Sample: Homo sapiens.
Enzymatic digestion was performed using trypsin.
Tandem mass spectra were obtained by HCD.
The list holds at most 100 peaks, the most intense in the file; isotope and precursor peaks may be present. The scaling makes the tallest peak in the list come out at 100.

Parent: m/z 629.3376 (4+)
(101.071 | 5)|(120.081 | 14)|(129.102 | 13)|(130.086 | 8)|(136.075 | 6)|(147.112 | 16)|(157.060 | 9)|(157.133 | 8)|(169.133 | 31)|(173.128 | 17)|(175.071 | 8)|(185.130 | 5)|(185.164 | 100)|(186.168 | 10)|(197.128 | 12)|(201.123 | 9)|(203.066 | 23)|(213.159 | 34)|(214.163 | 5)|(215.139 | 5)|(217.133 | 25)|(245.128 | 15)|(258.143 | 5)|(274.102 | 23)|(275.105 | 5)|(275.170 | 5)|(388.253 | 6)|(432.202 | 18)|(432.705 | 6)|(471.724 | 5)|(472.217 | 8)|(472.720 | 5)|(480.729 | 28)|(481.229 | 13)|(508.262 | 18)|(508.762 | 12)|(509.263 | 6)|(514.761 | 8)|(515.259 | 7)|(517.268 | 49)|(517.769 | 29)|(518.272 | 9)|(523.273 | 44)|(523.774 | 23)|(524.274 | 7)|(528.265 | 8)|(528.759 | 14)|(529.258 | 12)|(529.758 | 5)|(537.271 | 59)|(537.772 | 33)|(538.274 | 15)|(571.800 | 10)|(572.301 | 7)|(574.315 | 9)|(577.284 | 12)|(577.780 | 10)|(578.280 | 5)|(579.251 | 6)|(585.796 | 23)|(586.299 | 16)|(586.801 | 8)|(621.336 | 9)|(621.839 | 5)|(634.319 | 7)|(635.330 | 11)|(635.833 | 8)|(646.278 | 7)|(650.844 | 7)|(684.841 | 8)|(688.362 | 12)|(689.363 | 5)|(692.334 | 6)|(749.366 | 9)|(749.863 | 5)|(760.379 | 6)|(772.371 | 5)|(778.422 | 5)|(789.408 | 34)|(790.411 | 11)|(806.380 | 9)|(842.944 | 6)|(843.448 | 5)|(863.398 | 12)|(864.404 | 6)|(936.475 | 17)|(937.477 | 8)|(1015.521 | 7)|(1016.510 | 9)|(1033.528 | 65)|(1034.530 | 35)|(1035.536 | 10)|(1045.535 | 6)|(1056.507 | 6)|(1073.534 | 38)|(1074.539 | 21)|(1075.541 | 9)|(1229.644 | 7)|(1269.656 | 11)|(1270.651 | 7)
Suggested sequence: VIPSQEHLNGPLPVPFTNGEIQK (prob. 90%)
Chemical formula: C114H180N30O34
Bonds covered: 10 of 22
Protein match: Na(+)/H(+) exchange regulatory cofactor NHE-RF1 (NHERF1, O14745)
Location: 244-266
Fragment matches: 101.071 is imm. Q | 120.081 is imm. F | 129.102 is y(1)-H2O | 130.086 is y(1)-NH3 | 147.112 is y(1) | 185.164 is a(2) | 186.168 is a(2)+i | 213.159 is b(2) | 214.163 is b(2)+i | 258.143 is y(2)-NH3 | 275.170 is y(2) | 388.253 is y(3) | 508.262 is y(9)-H2O^2 | 508.762 is y(9)-H2O^2+i | 509.263 is y(9)-H2O^2+2i | 517.268 is y(9)^2 | 517.769 is y(9)^2+i | 518.272 is y(9)^2+2i | 574.315 is y(5) | 579.251 is internal PSQEH | 646.278 is internal PFTNGE | 688.362 is y(6) | 689.363 is y(6)+i | 692.334 is internal PSQEHL | 789.408 is y(7) | 790.411 is y(7)+i | 936.475 is y(8) | 937.477 is y(8)+i | 1015.521 is y(9)-H2O | 1016.510 is y(9)-NH3 | 1033.528 is y(9) | 1034.530 is y(9)+i | 1035.536 is y(9)+2i | 1229.644 is y(11)